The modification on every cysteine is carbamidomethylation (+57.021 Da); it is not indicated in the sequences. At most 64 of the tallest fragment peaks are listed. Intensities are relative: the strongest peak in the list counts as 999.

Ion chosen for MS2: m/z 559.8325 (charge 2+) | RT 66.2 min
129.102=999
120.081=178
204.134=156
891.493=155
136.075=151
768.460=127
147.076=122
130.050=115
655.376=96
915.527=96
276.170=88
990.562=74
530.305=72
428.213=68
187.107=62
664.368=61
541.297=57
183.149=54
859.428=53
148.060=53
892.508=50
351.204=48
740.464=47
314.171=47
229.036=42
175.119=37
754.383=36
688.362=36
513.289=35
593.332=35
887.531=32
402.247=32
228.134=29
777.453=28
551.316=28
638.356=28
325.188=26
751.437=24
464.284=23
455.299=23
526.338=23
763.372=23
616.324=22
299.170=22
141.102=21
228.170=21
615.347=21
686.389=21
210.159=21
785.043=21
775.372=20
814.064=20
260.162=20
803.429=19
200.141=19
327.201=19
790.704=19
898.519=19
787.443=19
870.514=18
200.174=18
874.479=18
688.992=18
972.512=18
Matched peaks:
y2 204.134
y3 351.204
y4 464.284
y5 593.332
y6 664.368
y7 777.453
y8 891.493
y9 990.562
b2 228.170
b4 455.299
b5 526.338
b6 655.376
b7 768.460
b8 915.527
y2-NH3 187.107
y8-NH3 874.479
b2-H2O 210.159
b3-NH3 325.188
b6-NH3 638.356
b7-NH3 751.437
b8-NH3 898.519
a2 200.174
a7 740.464
a8 887.531
p-NH3++ 551.316
int(NLA) 299.170
int(LAE) 314.171
int(VNL) 327.201
int(NLAE) 428.213
imm. F 120.081
Proposed peptide: KVNLAELFKG, 0.99
Mods: none; Calculated monoisotopic mass: 1117.6495 Da; Mass error: +0.8 ppm; Share of listed intensity explained: 41%; Species: Homo sapiens; Precursor neutral mass: 1117.650 Da
Apparently also in the isolation window: KLLVGSEDYGRDLTGVQNLR (4+, m/z 559.05): y1 175.119, y3 402.247, y4 530.305, y6 686.389, y7 787.443

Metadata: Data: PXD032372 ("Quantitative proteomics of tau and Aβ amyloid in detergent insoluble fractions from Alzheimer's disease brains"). Sampled organism(s): Homo sapiens. Sample details: material: frontal cortex; clinical group: Alzheimer's disease. Protein cleavage by Lys-N. Fragmentation: HCD; instrument: Orbitrap Eclipse.